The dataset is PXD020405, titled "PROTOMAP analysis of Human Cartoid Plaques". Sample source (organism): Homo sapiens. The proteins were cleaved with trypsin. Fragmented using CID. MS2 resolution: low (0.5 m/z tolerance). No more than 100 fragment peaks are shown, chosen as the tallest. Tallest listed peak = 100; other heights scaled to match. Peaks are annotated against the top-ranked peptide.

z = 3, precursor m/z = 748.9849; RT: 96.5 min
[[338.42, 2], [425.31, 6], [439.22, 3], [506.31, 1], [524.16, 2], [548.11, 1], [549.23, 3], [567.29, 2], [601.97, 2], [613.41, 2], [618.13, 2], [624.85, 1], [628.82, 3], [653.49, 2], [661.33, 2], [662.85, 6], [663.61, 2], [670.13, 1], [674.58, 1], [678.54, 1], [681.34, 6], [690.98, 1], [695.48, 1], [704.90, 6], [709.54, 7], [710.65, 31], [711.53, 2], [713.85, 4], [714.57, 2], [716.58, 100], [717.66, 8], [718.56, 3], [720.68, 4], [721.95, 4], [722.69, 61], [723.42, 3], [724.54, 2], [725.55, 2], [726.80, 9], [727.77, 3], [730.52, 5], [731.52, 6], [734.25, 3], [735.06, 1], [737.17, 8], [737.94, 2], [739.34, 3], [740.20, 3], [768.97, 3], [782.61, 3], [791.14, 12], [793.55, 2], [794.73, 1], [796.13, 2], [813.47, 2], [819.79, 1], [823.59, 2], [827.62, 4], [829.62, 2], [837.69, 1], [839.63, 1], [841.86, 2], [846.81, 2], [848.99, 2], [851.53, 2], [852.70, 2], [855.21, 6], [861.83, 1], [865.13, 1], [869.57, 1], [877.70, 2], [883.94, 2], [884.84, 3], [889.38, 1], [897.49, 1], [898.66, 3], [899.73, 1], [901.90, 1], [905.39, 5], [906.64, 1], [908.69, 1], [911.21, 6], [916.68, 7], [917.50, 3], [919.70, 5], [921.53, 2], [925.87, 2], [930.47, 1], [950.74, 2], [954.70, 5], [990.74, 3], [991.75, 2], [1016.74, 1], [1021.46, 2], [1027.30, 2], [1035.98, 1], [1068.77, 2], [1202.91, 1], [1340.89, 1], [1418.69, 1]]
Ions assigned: [(425.31, "y3 +SYR"), (653.49, "y5 +EV"), (827.62, "y6 +C(pam)"), (898.66, "y7 +A"), (1068.77, "y9 +GL"), (720.68, "y13²⁺"), (768.97, "y14²⁺ +P"), (549.23, "b4"), (709.54, "b5 +C(cam)"), (905.39, "b7 +PV"), (911.21, "b16²⁺"), (954.70, "b17²⁺ +S"), (899.73, "y7+i")]
Possible identities:
#1 C(cam)DC(cam)IC(cam)PVGSQGLAC(pam)EVSYR (35%)
#2 something unlisted (65%)
Measured neutral mass: 2243.933 Da